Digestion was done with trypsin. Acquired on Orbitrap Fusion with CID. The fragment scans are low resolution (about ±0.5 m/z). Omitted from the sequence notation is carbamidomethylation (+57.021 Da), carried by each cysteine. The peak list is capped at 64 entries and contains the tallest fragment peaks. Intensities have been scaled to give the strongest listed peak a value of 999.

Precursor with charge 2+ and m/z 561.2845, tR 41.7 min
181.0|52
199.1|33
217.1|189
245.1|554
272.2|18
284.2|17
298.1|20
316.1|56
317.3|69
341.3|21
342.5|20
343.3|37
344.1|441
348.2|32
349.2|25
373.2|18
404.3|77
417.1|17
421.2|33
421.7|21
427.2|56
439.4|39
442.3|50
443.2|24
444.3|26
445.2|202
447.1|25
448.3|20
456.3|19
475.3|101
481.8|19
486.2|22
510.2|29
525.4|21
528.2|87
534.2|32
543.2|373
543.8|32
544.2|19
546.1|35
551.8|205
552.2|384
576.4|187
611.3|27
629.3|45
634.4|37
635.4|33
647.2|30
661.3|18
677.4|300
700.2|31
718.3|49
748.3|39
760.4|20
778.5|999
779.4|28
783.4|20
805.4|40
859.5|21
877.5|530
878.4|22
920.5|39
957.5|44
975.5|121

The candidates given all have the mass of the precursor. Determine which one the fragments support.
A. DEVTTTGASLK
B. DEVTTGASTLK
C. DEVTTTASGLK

C, which is DEVTTTASGLK. b and y ions with a match: 12 for A, 11 for B and 16 for C.

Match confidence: 99%
Labelled peaks: 217.1 [a2+], 245.1 [b2+], 316.1 [a3+], 317.3 [y3+], 344.1 [b3+], 404.3 [y4+], 427.2 [b4-H2O+], 439.4 [y9++], 445.2 [b4+], 475.3 [y5+], 528.2 [b5-H2O+], 552.2 [precursor-H2O++], 576.4 [y6+], 629.3 [b6-H2O+], 647.2 [b6+], 677.4 [y7+], 700.2 [b7-H2O+], 718.3 [b7+], 760.4 [y8-H2O+], 778.5 [y8+], 779.4 [y8+ M+1], 805.4 [b8+], 859.5 [y9-H2O+], 877.5 [y9+], 878.4 [y9+ M+1], 957.5 [b10-H2O+], 975.5 [b10+]